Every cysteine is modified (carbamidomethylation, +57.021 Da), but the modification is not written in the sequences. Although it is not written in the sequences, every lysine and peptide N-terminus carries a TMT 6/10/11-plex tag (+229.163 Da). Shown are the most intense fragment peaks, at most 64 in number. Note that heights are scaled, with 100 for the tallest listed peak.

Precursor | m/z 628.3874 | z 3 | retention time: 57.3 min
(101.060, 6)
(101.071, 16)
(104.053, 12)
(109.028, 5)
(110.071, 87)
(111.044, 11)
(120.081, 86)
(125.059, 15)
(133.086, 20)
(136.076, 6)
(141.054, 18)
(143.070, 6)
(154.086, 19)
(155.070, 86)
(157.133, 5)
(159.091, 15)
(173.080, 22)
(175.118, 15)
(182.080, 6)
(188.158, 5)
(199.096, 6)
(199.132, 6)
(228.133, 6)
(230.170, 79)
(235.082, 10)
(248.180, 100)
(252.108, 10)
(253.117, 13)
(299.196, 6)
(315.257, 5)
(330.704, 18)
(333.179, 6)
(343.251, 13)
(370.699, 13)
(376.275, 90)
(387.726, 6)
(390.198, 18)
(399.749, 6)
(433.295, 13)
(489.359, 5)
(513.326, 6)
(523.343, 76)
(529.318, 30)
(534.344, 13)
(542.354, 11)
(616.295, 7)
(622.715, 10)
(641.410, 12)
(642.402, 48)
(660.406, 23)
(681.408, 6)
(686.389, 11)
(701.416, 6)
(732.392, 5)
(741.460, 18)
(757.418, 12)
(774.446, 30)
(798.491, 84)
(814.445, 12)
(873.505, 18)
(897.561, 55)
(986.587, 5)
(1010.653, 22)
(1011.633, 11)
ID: IGELVGVLVNHFK
Est. probability: 99%
Chemical formula: C83[13C]8H149N19[15N]2O21
Calculated monoisotopic mass: 1882.1446 Da
From protein: Unconventional myosin-Id (MYO1D, O94832)
Protein positions: 942-954
Taxon: Homo sapiens
Measured neutral mass: 1882.140 Da
Order not fixed by the main ion series: G2-E3, V5-G6
Labelled peaks:
y_1: 376.275
immonium H: 110.071
immonium F: 120.081
b_6: 798.491
intact tag: 230.170
y_2: 523.343
b_7: 897.561
b_4: 642.402
y_4: 774.446
b_3: 529.318
y_3: 660.406
b_8: 1010.653
y_5: 873.505
y_3++: 330.704
b_1: 343.251
y_4-NH3: 757.418
prec-NH3+++: 622.715
NH internal: 252.108
y_4++: 387.726
y_6: 986.587
a_1: 315.257

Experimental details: Sample source (organism): Homo sapiens. Experimental condition: run type: fraction series; material: synovial tissue; mixed groups: rheumatoid arthritis pools and osteoarthritis pools; extract: high pH reversed-phase peptide fraction. Proteins were digested with trypsin. Instrument used: Q Exactive. Fragmentation used: HCD.